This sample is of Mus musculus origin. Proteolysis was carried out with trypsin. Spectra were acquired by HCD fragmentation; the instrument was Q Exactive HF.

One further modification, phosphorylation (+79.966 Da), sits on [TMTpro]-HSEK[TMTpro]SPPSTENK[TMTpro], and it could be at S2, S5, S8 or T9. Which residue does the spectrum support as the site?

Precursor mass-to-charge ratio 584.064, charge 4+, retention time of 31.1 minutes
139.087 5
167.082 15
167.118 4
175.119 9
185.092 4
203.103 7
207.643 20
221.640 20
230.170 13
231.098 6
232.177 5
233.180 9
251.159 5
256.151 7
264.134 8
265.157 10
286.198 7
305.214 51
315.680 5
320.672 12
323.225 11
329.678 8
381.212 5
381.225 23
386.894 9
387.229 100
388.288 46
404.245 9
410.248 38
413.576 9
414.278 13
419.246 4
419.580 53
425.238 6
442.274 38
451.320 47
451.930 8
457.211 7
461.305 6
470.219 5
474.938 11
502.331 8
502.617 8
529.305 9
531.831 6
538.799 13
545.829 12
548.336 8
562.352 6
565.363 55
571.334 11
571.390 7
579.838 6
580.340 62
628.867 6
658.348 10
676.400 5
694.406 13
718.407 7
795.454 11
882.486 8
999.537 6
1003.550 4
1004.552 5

There is a fit between b2^2+ at 265.157, b4^2+ at 545.829 and b3 at 658.348 and S5, and none between b2^2+ at 265.157, b4^2+ at 545.829 and b3 at 658.348 and S2. S5 fits y7^2+ at 538.799 and y5 at 882.486; the alternative, S8, fails to. Take y7^2+ at 538.799, y4 at 795.454 and y5 at 882.486: this evidence fits S5 and not T9. S5 is the modified position, so the peptide reads [TMTpro]-HSEK[TMTpro]S[Phospho]PPSTENK[TMTpro].

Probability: 99%
Labelled peaks: 451.320 (y1) | 565.363 (y2) | 694.406 (y3) | 795.454 (y4) | 882.486 (y5) | 538.799 (y7^2+) | 442.274 (b1) | 221.640 (b1^2+) | 529.305 (b2) | 265.157 (b2^2+) | 658.348 (b3) | 329.678 (b3^2+) | 545.829 (b4^2+) | 548.336 (y2-NH3) | 676.400 (y3-H2O) | 256.151 (b2-H2O^2+) | 320.672 (b3-H2O^2+) | 580.340 (b5-H3PO4^2+) | 628.867 (b6-H3PO4^2+) | 414.278 (a1) | 305.214 (intact tag)